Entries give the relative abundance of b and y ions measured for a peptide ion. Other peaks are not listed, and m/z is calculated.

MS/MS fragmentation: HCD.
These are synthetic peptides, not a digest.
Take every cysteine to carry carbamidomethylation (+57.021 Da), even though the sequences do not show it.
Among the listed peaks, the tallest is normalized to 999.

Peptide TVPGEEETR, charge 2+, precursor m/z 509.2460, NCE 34
175.119 30 y1
201.123 90 b2
276.167 110 y2
405.209 50 y3
409.188 999 y7++
534.252 90 y4
663.294 100 y5
720.316 460 y6
817.369 569 y7

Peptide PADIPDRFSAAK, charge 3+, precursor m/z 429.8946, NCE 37
147.113 589 y1
169.097 260 b2
218.150 190 y2
284.124 779 b3
289.187 60 y3
340.198 40 y6++
376.219 40 y4
383.198 90 b7++
397.208 50 b4
446.238 390 y8++
502.780 110 y9++
523.287 60 y5
595.812 20 y11++
679.389 120 y6
765.389 40 b7
794.416 110 y7
891.468 999 y8
999.489 50 b9
1004.552 40 y9

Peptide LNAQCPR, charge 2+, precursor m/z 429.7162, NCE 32
175.119 150 y1
228.134 360 b2
272.172 290 y2
280.634 20 y4++
299.171 160 b3
432.202 460 y3
560.261 430 y4
631.298 999 y5
745.341 659 y6

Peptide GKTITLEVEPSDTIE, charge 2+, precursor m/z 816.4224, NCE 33
148.060 300 y1
186.124 90 b2
261.145 490 y2
287.171 240 b3
362.192 60 y3
400.255 410 b4
421.753 20 b8++
477.219 20 y4
501.303 350 b5
534.800 30 b10++
614.387 420 b6
661.304 629 y6
686.354 110 b13++
743.430 430 b7
790.346 90 y7
842.498 539 b8
971.541 999 b9
1155.626 50 b11
1270.652 110 b12
1371.700 190 b13